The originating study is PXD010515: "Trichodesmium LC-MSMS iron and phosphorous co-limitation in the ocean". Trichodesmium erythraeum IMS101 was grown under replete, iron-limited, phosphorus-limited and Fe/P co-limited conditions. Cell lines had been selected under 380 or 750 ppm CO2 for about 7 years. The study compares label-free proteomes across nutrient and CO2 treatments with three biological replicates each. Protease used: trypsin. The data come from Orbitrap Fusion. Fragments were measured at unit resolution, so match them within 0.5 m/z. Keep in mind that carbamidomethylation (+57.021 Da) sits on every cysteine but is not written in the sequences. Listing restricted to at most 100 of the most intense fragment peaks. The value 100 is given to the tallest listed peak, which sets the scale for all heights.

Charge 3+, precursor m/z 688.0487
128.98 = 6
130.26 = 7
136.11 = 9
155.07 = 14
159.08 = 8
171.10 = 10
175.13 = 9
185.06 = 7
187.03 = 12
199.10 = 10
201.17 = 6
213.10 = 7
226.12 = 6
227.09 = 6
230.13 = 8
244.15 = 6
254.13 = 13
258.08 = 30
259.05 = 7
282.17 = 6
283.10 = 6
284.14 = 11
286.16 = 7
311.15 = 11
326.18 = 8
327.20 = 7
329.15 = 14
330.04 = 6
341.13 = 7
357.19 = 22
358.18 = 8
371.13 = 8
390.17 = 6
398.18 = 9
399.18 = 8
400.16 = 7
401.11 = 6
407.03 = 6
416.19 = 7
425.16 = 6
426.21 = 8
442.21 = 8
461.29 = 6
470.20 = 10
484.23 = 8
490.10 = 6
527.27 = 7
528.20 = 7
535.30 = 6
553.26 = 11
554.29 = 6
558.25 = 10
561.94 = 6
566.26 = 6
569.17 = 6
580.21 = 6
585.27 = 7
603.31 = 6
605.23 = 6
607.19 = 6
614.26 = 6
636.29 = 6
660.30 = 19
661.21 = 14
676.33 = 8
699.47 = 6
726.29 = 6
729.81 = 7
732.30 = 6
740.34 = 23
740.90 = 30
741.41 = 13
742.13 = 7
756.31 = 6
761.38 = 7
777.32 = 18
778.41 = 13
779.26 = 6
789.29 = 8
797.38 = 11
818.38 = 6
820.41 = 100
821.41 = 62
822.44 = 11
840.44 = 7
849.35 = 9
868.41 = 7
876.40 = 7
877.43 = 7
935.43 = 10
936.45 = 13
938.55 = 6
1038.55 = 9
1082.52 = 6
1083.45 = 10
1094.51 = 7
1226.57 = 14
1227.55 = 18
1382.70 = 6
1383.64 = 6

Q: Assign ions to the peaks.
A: a2 159.08; y1 175.13; b2 187.03; y3++ 213.10; a3 230.13; b3 258.08; a4 329.15; b4 357.19; b4 M+1 358.18; y3 425.16; b5 470.20; y4-H2O 535.30; y4 553.26; y10++ 585.27; y14++ 740.34; y15++ 797.38; b9-H2O 818.38; y7 820.41; y7 M+1 821.41; y8 935.43; y18++ 938.55; y9 1082.52; y11 1226.57; y13 1382.70; y13 M+1 1383.64

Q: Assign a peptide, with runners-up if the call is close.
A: ADAVILPGVGSFDPAVQHLR
Estimated probability: 0.90